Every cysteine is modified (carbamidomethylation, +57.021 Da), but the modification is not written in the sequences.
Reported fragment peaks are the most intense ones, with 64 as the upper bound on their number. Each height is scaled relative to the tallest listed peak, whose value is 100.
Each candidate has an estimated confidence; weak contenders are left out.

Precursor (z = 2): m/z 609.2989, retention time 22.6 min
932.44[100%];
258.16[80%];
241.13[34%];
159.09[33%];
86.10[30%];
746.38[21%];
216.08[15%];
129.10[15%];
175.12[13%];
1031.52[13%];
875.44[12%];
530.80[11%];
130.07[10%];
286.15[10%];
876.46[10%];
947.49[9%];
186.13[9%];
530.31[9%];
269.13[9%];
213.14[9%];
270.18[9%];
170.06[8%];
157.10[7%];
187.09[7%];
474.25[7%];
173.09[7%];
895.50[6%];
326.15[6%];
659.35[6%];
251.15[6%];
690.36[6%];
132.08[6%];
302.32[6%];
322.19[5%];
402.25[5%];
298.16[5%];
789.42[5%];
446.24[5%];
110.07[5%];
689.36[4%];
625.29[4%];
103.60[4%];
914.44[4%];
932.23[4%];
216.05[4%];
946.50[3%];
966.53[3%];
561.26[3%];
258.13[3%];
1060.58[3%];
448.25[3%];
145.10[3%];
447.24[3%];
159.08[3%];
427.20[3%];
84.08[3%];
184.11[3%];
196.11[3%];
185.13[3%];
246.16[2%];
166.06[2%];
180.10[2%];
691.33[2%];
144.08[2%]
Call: WVGESEQNIR
How sure: 99%
PTMs: none | Mass error: -0.3 ppm | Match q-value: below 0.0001 | Order not shown by the fragments: G3-E4, N8-I9
Assignments:
imm(L/I): 86.10
imm(W): 159.09
y1: 175.12
a2: 258.16
b2: 286.15
y3: 402.25
y4: 530.31
y5: 659.35
y6: 746.38
y8-H2O: 914.44
y8: 932.44
y9: 1031.52
Probable second peptide in the scan: GVLASVKDEAAR [z=2] - b2 157.10, y2 246.16, b3 270.18, y4 446.24, y5 561.26, y6 689.36, y9 946.50

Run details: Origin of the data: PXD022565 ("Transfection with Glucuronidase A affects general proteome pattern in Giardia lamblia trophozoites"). Biological source: Giardia duodenalis assemblage B. Proteolysis was carried out with trypsin. Precursors were fragmented using HCD; instrument: Q Exactive HF.